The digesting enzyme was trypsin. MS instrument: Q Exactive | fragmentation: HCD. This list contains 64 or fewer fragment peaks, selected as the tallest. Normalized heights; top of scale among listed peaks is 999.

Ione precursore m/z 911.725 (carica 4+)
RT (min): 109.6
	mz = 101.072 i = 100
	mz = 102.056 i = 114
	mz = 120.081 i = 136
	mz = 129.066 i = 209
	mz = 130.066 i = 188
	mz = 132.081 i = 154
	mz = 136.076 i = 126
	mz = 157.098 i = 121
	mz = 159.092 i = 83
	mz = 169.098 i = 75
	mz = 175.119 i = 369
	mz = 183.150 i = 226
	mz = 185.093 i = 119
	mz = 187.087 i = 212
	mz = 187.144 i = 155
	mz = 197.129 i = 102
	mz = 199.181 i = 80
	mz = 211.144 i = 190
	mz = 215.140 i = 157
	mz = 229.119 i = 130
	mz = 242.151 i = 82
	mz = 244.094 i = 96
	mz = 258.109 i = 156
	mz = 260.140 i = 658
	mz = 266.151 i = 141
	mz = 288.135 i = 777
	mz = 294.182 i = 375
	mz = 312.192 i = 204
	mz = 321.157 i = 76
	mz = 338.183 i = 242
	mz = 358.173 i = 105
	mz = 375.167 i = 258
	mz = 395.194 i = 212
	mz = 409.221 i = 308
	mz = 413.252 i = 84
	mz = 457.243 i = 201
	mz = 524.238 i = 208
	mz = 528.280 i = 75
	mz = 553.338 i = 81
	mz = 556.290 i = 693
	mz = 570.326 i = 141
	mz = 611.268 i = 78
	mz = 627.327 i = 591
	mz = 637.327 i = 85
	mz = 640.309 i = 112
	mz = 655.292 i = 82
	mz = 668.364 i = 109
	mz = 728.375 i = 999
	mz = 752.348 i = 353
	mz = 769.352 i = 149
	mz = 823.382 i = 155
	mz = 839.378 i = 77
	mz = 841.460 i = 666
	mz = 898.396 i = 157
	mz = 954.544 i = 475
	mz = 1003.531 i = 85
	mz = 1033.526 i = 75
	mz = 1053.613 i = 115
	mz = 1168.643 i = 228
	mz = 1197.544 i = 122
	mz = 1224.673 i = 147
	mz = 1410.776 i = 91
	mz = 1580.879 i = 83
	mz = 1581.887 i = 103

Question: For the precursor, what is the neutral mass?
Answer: Multiplying (m/z − 1.00728) by 4 gives a neutral mass of 3642.871 Da.

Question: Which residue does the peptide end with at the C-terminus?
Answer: Arginine (R).

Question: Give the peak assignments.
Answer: 175.119: y1 +R, 338.183: y2 +Y, 409.221: y3 +A, 556.290: y4 +F, 627.327: y5 +A, 728.375: y6 +T, 841.460: y7 +L, 954.544: y8 +L, 1053.613: y9 +V, 1168.643: y10 +D, 1410.776: y11 +K[GG], 1580.879: y13 +GL, 288.135: b2 +TW, 375.167: b3 +S, 640.309: b6 +PPA, 769.352: b7 +E, 898.396: b8 +E, 1197.544: b11 +LDA, 321.157: y2-NH3, 1003.531: y17-NH3(2+), 260.140: a2, 157.098: internal-SP-CO, 169.098: internal-PA, 183.150: internal-PL-CO, 185.093: internal-SP, 187.144: internal-LT-CO, 197.129: internal-LT-H2O, 211.144: internal-PL, 215.140: internal-LT, 229.119: internal-LD, 242.151: internal-LQ, 244.094: internal-QD, 266.151: internal-PPA, 294.182: internal-PLT-H2O, 312.192: internal-PLT, 358.173: internal-K[GG]D, 395.194: internal-PPAE, 413.252: internal-GLK[GG], 457.243: internal-K[GG]DV, 524.238: internal-PPAEE, 528.280: internal-GLK[GG]D, 553.338: internal-PLTLQ, 570.326: internal-LK[GG]DV, 655.292: internal-PAEELD, 668.364: internal-PLTLQD, 101.072: Imm-Q, 102.056: Imm-E, 120.081: Imm-F, 136.076: Imm-Y, 159.092: Imm-W, 1581.887: y13+i

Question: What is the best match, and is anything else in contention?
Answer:
1. TWSPPAEELDAPLTLQDAQGLK[GG]DVLLTAFAYR [high, 99%]